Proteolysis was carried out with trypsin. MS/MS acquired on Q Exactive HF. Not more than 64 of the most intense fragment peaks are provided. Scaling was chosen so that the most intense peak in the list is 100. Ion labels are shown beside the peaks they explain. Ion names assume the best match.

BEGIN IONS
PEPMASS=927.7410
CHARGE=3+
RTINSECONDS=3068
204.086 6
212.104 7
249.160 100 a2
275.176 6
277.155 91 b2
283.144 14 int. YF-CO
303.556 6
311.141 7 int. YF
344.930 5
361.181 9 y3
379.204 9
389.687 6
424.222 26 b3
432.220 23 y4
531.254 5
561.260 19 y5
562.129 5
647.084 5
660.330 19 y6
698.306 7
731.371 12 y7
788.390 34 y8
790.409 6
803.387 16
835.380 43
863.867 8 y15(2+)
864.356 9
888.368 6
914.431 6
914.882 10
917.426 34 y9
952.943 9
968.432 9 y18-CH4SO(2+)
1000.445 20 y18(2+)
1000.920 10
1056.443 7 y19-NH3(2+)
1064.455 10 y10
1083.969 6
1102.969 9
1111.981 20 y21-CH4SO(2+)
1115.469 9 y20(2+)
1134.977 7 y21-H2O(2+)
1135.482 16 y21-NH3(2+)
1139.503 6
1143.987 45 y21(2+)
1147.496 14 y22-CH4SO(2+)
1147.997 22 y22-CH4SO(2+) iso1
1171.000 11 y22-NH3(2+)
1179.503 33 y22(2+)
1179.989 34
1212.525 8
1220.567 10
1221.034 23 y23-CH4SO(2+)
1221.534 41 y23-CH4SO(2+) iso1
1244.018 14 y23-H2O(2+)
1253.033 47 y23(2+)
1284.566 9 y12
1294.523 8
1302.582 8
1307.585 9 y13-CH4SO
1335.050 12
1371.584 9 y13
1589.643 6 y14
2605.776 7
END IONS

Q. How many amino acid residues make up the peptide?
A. It has 25 residues.

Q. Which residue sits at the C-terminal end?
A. Arginine (R)

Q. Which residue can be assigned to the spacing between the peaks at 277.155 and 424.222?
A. Observed difference: 147.067. Matching residue: phenylalanine (F). Residue mass: 147.068.

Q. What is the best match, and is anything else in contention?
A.
1) IYFAGTETATHW[Dioxidation]SGYM[Oxidation]EGAVEAGER: 0.90

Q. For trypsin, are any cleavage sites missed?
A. Missed cleavages: none.